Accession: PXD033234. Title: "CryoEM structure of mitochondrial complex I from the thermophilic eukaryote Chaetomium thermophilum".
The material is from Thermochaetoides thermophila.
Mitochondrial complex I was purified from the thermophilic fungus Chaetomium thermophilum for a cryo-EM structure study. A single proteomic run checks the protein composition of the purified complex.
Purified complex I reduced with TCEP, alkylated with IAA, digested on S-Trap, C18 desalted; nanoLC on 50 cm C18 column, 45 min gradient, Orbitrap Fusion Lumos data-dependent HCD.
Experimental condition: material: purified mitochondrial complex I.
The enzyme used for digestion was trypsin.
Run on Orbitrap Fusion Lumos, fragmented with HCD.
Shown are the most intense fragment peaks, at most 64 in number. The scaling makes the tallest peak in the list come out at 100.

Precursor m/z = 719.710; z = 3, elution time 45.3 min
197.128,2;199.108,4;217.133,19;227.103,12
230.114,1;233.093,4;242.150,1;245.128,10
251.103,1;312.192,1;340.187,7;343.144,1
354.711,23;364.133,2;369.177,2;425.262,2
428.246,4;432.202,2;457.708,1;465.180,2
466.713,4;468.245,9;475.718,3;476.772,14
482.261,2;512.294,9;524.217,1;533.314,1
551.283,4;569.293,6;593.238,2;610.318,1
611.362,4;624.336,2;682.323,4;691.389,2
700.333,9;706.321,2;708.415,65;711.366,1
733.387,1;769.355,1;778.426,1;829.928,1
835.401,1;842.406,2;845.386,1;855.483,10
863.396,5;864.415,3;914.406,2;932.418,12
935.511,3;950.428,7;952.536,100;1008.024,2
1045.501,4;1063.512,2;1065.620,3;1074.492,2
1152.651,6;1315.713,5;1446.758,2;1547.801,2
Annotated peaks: 197.128 (internal PV), 199.108 (internal PE-CO), 217.133 (internal PF-CO), 227.103 (internal PE), 230.114 (internal QT), 233.093 (internal YS-H2O), 242.150 (internal IQ), 245.128 (internal PF), 251.103 (internal YS), 340.187 (internal PEI), 354.711 (y_6++), 369.177 (b_4), 425.262 (y_3), 428.246 (y_7++), 468.245 (internal PEIQ), 476.772 (y_8++), 482.261 (b_5), 512.294 (y_4), 524.217 (internal QTMY), 533.314 (y_9++), 569.293 (internal PEIQT), 610.318 (b_6), 611.362 (y_5), 691.389 (y_6-NH3), 700.333 (internal PEIQTM), 708.415 (y_6), 711.366 (b_7), 829.928 (y_14-NH3++), 842.406 (b_8), 855.483 (y_7), 935.511 (y_8-NH3), 952.536 (y_8), 1008.024 (y_17++), 1065.620 (y_9), 1074.492 (b_10-H2O), 1152.651 (y_10), 1315.713 (y_11), 1446.758 (y_12), 1547.801 (y_13)
Sequences that fit:
1. AAPEIQTMYSIPFPVSHIR	almost certain
Modified residues: none | Chemical formula: C99H153N25O27S | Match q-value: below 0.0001 | Source protein: NADH-ubiquinone oxidoreductase B14 subunit-like protein (CTHT_0023140, G0S4Q3) | Position in protein: 35-53 | Observed mass: 2156.108 Da